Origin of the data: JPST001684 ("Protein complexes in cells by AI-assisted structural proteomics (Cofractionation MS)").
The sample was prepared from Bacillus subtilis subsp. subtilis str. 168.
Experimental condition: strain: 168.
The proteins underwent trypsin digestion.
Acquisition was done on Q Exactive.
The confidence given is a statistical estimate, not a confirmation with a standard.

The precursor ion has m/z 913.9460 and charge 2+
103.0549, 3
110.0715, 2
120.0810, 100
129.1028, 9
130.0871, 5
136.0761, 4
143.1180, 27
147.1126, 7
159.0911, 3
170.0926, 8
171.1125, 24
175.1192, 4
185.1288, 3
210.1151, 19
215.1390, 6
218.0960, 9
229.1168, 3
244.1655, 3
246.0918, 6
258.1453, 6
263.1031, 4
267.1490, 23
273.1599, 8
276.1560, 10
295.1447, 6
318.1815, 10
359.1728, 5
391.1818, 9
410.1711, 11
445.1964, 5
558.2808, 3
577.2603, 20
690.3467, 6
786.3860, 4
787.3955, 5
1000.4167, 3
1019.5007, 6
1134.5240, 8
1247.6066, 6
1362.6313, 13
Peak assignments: imm F 120.0810, a2 143.1180, b2 171.1125, internal-FF-CO 267.1490, y4 577.2603, y11 1362.6313, internal-FFD 410.1711, b3 318.1815, y2 276.1560, y1-H2O 129.1028, y3 391.1818, y9 1134.5240, y1 147.1126, y8 1019.5007, internal-FF 295.1447, y2-H2O 258.1453, y5 690.3467, internal-TL 215.1390, y10 1247.6066, y1-NH3 130.0871, internal-FD 263.1031, imm W 159.0911, internal-DL 229.1168
Putative peptide: AVFFDLDDTLLWDEK - 99%
Chemical formula: C86H123N17O27
Error: +0.0 ppm
Protein: Phosphoserine phosphatase (serB, P94512)
Taxon: Bacillus subtilis